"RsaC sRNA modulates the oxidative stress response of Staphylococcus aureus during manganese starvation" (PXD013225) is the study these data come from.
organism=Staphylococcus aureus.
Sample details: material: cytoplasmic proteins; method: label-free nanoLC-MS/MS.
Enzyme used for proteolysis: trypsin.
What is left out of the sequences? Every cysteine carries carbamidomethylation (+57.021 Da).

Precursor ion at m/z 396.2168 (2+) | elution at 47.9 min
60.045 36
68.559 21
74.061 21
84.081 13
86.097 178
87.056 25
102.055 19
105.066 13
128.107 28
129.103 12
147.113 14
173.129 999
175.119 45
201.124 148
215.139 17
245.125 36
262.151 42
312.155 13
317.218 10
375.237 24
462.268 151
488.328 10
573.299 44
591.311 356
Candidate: SIESLSR
Certainty: highly likely
Also possible: SLESLSR (less likely)
Modifications: none
Elemental formula: C32H58N10O13
Precursor error: +0.7 ppm
Backbone bonds with an ion: 5 of 6
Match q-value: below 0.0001
Measured neutral mass: 790.419 Da
Order not shown by the fragments: S1-I2
Fragment assignments (first sequence):
mz,ion
60.045,a(1)
86.097,immonium L/I
102.055,immonium E
173.129,a(2)
175.119,y(1)
201.124,b(2)
245.125,y(2)-NH3
262.151,y(2)
312.155,b(3)-H2O
375.237,y(3)
462.268,y(4)
573.299,y(5)-H2O
591.311,y(5)